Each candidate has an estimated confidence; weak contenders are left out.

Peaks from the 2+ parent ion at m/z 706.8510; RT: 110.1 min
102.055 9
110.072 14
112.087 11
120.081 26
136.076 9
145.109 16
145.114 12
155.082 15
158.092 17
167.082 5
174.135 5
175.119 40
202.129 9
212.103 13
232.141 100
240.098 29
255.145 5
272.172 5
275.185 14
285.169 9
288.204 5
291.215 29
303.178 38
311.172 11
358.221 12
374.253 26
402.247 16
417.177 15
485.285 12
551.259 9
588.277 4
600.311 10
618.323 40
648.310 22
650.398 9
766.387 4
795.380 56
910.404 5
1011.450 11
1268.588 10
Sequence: [+144.1021]-GTVTDFPGFDGR - near certain, 99%
Mods: an iTRAQ 4-plex tag on the N-terminus
Elemental formula: C60[13C]3H93N16[15N]O20
Precursor error: +1.5 ppm
Intensity explained: 74%
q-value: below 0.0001
From protein: Annexin A5 (Anxa5, P48036)
Protein positions: 5-16
Organism: Mus musculus
Order not fixed by the main ion series: G8-D10
Peak assignments: 112.087 imm. R-NH3; 120.081 imm. F; 145.109 cleaved tag; 155.082 PG internal; 158.092 y1-NH3; 174.135 a1; 175.119 y1; 202.129 b1; 232.141 y2; 275.185 a2; 285.169 b2-H2O; 303.178 b2; 374.253 a3; 402.247 b3; 417.177 DFPG internal; 485.285 b4-H2O; 551.259 y5; 600.311 b5-H2O; 618.323 b5; 648.310 y6; 795.380 y7; 910.404 y8; 1011.450 y9

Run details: Origin (species): Mus musculus. Recorded for this sample: material: primary astrocytes; extract: singly phosphorylated peptides; fraction: 2. Protein cleavage by trypsin. The instrument used was Q Exactive.